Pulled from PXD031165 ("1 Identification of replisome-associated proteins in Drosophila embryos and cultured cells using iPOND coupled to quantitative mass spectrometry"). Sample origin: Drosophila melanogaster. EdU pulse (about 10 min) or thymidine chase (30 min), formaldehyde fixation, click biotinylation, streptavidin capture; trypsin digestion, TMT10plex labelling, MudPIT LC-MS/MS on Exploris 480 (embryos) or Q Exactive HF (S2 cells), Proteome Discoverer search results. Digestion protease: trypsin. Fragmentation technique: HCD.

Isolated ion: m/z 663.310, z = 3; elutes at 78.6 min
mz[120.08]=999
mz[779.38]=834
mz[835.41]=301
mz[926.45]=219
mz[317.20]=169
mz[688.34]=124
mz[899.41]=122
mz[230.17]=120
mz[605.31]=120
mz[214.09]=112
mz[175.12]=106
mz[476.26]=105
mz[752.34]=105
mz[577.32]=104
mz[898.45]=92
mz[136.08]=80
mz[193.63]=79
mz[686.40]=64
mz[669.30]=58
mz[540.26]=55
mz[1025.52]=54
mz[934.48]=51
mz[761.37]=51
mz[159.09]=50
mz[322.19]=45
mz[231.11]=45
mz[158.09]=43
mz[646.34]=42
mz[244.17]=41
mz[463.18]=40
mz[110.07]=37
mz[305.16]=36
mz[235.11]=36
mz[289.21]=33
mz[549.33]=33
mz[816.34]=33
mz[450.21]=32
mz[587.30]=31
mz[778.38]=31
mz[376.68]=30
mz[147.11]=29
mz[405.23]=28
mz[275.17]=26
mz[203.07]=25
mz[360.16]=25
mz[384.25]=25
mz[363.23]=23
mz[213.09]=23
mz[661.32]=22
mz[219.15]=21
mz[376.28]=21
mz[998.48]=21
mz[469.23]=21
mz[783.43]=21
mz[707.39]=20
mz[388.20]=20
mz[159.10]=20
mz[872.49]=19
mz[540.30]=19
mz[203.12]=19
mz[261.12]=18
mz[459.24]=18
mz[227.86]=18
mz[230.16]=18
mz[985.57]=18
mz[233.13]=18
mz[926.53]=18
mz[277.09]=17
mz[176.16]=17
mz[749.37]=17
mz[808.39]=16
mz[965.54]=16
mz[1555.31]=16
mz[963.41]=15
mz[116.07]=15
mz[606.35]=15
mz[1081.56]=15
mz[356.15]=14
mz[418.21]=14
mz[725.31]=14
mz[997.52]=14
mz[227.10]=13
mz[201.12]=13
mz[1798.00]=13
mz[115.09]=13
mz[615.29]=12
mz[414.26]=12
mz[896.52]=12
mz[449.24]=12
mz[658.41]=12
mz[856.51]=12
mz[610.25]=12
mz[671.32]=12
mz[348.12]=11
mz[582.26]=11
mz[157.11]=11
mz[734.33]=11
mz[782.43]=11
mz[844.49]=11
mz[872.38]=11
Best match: (+229.16)-SPYSDFVFM(+15.99)EAM(+15.99)FR (0.99)
Modified residues: a TMT 6/10/11-plex tag on the N-terminus, oxidation on M9 and oxidation on M12; Calculated monoisotopic mass: 1986.9059 Da; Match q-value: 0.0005
Matched peaks: immonium F = 120.08 | immonium Y = 136.08 | y(1)-H2O = 157.11 | y(1)-NH3 = 158.09 | y(1) = 175.12 | internal SD = 203.07 | tag ion = 230.17 | internal PY-CO = 233.13 | internal PY = 261.12 | internal M(+15.99)E = 277.09 | a(1) = 289.21 | y(2)-NH3 = 305.16 | b(1) = 317.20 | y(2) = 322.19 | internal M(+15.99)EA = 348.12 | y(3)-CH4SO = 405.23 | b(2) = 414.26 | internal PYSD = 463.18 | y(3) = 469.23 | y(4)-CH4SO = 476.26 | y(4) = 540.26 | a(3) = 549.33 | b(3) = 577.32 | y(5)-CH4SO = 605.31 | internal PYSDF = 610.25 | b(4)-H2O = 646.34 | y(5) = 669.30 | y(6)-CH4SO = 752.34 | b(5)-H2O = 761.37 | b(5) = 779.38 | y(6) = 816.34 | a(6) = 898.45 | y(7)-CH4SO = 899.41 | b(6) = 926.45 | y(7) = 963.41 | a(7) = 997.52 | y(8)-CH4SO = 998.48 | b(7) = 1025.52